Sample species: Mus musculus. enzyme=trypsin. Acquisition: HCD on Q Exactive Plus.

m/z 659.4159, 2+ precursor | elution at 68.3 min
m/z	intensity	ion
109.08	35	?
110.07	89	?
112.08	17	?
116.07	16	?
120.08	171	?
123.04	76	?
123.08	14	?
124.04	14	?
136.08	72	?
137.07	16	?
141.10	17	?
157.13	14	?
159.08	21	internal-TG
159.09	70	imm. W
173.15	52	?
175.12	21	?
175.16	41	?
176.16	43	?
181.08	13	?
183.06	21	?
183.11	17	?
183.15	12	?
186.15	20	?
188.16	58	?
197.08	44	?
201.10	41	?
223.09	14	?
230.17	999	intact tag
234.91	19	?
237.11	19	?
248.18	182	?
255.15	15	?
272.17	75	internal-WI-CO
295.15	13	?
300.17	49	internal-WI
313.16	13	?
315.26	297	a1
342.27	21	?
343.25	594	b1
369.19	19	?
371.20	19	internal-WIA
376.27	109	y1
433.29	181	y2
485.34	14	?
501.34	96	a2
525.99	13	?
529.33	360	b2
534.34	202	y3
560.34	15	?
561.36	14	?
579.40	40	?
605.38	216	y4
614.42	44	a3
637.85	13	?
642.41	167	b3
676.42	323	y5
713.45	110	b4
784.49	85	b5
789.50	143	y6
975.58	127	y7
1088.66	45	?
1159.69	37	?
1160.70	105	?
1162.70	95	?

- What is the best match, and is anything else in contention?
  [TMT6plex]-LWIAATGK[TMT6plex] (very high, 99%)

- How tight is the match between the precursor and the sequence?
  The expected m/z is 659.4184, making the error -3.8 ppm.